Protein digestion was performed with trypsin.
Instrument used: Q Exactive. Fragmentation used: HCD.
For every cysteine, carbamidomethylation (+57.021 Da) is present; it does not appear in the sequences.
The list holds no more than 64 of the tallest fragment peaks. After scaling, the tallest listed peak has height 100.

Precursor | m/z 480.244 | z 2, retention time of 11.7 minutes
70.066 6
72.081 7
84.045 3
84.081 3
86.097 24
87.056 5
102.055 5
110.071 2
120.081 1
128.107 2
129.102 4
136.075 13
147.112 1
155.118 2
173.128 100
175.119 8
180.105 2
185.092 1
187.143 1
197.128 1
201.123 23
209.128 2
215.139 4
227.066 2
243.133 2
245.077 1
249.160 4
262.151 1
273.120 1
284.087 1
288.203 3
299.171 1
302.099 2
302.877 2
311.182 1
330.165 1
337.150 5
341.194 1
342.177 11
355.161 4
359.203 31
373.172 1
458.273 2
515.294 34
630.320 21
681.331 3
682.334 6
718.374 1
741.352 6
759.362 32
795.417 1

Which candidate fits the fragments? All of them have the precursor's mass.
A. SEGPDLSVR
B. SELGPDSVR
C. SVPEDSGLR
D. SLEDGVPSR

D fits best. b and y ions matched in the spectrum: 1 for A, 3 for B, 2 for C and 9 for D.

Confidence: 99%
Ion assignments: {"70.066": "immonium P", "72.081": "immonium V", "84.045": "immonium E-18", "86.097": "immonium L/I", "102.055": "immonium E", "173.128": "a2", "175.119": "y1", "185.092": "internal-PS", "197.128": "internal-VP", "201.123": "b2", "215.139": "internal-LE-28", "227.066": "internal-ED-18", "243.133": "internal-LE", "245.077": "internal-ED", "262.151": "y2", "284.087": "internal-EDG-18", "302.099": "internal-EDG", "330.165": "b3", "341.194": "y3-18", "342.177": "y3-17", "359.203": "y3", "458.273": "y4", "515.294": "y5", "630.320": "y6", "741.352": "y7-18", "759.362": "y7"}